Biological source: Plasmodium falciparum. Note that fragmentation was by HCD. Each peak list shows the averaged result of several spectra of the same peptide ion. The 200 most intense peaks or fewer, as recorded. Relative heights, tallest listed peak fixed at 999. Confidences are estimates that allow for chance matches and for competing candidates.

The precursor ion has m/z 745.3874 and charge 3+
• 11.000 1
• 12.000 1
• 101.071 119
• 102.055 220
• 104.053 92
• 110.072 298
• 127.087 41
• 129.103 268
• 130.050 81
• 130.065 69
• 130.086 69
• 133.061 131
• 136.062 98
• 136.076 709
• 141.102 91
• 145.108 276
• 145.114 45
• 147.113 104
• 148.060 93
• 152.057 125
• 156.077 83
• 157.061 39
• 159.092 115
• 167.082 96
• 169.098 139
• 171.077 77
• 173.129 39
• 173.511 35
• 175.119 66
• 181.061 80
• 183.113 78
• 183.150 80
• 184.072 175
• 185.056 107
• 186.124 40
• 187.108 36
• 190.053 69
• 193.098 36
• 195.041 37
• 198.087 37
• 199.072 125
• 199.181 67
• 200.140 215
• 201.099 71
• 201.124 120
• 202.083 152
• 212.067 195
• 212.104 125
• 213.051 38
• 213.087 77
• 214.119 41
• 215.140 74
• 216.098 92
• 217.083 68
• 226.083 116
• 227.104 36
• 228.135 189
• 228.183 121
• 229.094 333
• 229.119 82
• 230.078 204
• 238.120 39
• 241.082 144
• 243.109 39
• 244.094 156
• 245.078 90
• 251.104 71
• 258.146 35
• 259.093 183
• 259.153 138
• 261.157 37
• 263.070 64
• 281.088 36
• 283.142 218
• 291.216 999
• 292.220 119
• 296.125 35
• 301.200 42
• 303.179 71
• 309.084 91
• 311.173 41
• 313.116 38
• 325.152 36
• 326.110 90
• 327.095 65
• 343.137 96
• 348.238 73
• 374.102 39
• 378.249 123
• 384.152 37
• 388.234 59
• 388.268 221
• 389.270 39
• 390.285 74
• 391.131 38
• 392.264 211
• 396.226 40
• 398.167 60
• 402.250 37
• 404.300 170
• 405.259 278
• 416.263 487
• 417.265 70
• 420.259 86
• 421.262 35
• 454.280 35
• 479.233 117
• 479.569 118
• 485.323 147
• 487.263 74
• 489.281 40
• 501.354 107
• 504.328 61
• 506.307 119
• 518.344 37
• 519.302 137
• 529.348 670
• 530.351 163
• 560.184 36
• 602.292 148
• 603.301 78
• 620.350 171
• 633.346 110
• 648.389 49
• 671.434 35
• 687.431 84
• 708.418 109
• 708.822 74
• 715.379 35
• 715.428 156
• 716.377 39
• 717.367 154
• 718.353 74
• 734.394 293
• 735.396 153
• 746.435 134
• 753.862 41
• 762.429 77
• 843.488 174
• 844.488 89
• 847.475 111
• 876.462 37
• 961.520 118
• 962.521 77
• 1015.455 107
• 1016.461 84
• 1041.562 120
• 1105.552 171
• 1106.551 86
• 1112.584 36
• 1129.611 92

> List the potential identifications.
[iTRAQ4plex]-TGILWQM[Oxidation]DPANINNNTK[iTRAQ4plex], probability 99%

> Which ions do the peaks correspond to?
Q immonium 101.071 | M immonium 104.053 | cleaved tag 145.108 | W immonium 159.092 | internal PAN 283.142 | y1 291.216 | y1 13C 292.220 | b2 303.179 | internal NNN 343.137 | a3 388.268 | a3 13C 389.270 | internal QM[Oxidation]D 391.131 | y2 392.264 | internal PANI 396.226 | internal DPAN 398.167 | b3 416.263 | b3 13C 417.265 | y3-NH3 489.281 | a4 501.354 | y3 506.307 | b4 529.348 | b4 13C 530.351 | y4 620.350 | a5 687.431 | b5 715.428 | y5-H2O 716.377 | y5-NH3 717.367 | y5 734.394 | y5 13C 735.396 | b6 843.488 | b6 13C 844.488 | y6 847.475 | y7 961.520 | y7 13C 962.521 | b8-CH4SO 1041.562 | b8 1105.552 | b8 13C 1106.551 | y9-NH3 1112.584 | y9 1129.611

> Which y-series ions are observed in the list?
y1, y2, y3, y4, y5, y6, y7 and y9.